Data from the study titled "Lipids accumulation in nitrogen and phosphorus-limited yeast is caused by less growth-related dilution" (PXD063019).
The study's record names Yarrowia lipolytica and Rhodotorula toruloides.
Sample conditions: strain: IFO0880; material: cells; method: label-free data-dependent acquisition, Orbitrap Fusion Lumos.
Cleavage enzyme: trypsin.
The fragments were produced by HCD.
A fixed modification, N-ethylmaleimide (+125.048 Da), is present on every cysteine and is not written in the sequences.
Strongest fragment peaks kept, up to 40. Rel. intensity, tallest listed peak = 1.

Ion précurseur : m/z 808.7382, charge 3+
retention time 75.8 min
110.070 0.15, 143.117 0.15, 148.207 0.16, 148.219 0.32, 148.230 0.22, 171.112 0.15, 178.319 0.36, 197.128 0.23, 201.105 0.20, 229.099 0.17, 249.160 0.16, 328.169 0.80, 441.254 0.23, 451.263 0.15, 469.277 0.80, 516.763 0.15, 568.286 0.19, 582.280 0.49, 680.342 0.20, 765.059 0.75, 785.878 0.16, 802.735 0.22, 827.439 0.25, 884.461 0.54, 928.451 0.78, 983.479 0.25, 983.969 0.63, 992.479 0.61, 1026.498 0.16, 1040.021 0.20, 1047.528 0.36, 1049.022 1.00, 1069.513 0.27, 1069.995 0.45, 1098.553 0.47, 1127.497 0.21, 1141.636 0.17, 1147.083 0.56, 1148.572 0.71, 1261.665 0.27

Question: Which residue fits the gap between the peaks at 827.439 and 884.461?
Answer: For a gap of 57.022, the match is glycine (G), with residue mass 57.021.

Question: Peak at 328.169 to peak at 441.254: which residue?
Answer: Gap 113.085: leucine or isoleucine (L/I), residue mass 113.084.

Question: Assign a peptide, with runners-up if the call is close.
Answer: MPVIQGLDGDHLTYGPFNPPQK - 0.99

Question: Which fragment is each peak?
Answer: {"469.277": "y4", "827.439": "y7 +PFN", "884.461": "y8 +G", "1047.528": "y9 +Y", "1148.572": "y10 +T", "1261.665": "y11 +L", "785.878": "y14^2 +GDH", "928.451": "y17^2 +GLD", "992.479": "y18^2 +Q", "1049.022": "y19^2 +I", "1098.553": "y20^2 +V", "1147.083": "y21^2 +P", "765.059": "y21^3", "229.099": "b2 +MP", "328.169": "b3 +V", "441.254": "b4 +I", "1026.498": "b10", "582.280": "b11^2 +H", "451.263": "y4-18", "983.479": "y18-18^2", "983.969": "y18-17^2", "1040.021": "y19-18^2", "680.342": "b13-18^2", "201.105": "a2", "802.735": "parent-18^3", "143.117": "GL-28 internal", "171.112": "GL internal", "197.128": "PV internal", "110.070": "H immonium"}